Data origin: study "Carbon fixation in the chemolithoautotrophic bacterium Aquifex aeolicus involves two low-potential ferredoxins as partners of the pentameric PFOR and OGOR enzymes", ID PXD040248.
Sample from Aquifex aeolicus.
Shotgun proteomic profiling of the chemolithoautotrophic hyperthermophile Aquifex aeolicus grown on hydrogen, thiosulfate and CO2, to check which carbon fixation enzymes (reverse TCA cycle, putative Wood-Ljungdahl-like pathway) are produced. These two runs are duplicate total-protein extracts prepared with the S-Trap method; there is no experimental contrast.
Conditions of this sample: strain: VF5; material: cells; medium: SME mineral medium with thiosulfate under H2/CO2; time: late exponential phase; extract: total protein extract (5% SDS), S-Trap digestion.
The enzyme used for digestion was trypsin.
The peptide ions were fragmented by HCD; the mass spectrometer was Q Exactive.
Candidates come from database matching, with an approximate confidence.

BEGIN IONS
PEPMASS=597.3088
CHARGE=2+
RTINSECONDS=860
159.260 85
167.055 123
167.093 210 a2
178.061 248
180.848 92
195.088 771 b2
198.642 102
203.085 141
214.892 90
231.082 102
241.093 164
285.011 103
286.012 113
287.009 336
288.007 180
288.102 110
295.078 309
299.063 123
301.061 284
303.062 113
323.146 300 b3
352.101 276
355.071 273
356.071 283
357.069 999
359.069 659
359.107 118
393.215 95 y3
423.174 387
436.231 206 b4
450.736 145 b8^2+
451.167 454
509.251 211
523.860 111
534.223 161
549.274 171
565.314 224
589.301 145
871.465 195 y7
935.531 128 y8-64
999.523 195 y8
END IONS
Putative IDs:
  GHQIVHEVM[+15.9949]K (prob. 99%)
PTMs: oxidation on M9
Theoretical neutral mass: 1192.6023 Da
Source protein: DUF2267 domain-containing protein (aq_888, O67038)
Taxon: Aquifex aeolicus
Precursor neutral mass: 1192.603 Da
Residues the ladder does not order: G1-H2, V5-E7, M9-K10